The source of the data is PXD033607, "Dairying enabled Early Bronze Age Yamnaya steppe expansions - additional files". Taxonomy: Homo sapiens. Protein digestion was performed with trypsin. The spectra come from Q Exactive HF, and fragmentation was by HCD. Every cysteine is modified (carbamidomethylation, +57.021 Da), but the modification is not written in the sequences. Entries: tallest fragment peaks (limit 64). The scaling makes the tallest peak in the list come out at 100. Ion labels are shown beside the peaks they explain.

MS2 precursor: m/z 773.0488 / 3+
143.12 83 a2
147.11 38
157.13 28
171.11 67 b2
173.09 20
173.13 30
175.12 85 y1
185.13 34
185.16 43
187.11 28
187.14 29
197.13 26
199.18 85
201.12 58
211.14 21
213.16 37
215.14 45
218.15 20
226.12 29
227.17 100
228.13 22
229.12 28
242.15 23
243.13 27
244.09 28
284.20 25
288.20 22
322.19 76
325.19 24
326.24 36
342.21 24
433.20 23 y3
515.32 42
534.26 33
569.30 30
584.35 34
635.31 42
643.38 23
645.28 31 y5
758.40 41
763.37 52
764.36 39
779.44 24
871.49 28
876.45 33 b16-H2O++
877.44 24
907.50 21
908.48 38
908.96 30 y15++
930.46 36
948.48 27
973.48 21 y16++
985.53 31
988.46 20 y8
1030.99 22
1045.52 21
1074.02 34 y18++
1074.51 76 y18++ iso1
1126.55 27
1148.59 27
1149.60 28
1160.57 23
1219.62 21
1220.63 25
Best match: AVSNEIVRFPTDQ(+0.98)LTPDQ(+0.98)ER
Certainty: fairly confident, 85%
Mods: deamidation on Q13 and deamidation on Q18; Elemental formula: C99H157N27O37; Monoisotopic mass: 2316.1234 Da; Mass error: +0.5 ppm; Share of listed intensity explained: 22%; Source protein: Myeloperoxidase (MPO, P05164); Neutral mass: 2316.125 Da